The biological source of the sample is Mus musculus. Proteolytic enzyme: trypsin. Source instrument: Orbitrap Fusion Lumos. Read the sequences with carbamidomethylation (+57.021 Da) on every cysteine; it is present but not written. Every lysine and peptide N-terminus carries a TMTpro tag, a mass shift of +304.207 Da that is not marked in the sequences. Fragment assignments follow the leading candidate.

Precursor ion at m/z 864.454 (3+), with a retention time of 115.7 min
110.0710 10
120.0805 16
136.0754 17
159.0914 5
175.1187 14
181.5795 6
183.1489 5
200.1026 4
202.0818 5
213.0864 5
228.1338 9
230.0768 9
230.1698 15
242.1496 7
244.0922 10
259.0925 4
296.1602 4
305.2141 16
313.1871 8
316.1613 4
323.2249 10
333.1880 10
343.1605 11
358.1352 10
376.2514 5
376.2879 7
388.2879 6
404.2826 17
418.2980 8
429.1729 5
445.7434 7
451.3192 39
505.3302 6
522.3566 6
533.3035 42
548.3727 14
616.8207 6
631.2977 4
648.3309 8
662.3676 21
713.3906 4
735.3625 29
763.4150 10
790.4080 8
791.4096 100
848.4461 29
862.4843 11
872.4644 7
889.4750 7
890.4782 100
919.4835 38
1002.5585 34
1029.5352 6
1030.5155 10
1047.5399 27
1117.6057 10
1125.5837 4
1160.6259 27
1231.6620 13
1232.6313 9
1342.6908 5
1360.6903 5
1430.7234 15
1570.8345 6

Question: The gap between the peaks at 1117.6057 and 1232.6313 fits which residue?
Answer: That is a gap of 115.0256, so it matches aspartate (D) (residue mass 115.0269).

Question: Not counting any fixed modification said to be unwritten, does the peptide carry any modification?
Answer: The answer is no.

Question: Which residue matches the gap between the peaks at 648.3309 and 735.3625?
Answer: The match is serine (S): gap 87.0316, residue mass 87.0320.

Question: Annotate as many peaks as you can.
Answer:
y1 175.12
y3 333.19
y5 533.30
y6 648.33
y7 735.36
y8 848.45
y9 919.48
y10 1047.54
y11 1160.63
y12 1231.66
b1 404.28
b3 662.37
b4 791.41
b5 890.48
b7 1117.61
b8 1232.63
b9 1360.69
y3-NH3 316.16
y6-NH3 631.30
y10-H2O 1029.54
y10-NH3 1030.52
b5-H2O 872.46
b9-H2O 1342.69
a1 376.29
a2 505.33
a4 763.42
a5 862.48
int QA 200.10
int ND-CO 202.08
int IN 228.13
int ND 230.08
int LQ 242.15
int DQ 244.09
int EE 259.09
int QAL 313.19
int IND 343.16
int NDQ 358.14
int NDQA 429.17
intact tag 305.21

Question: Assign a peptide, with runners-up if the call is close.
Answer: VEEEVINDQALQALSDSLGTR
Conf.: near certain

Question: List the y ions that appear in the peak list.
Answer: y1, y3, y5, y6, y7, y8, y9, y10, y11 and y12.

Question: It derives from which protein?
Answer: Calpastatin (Cast, P51125), residues 361 to 381.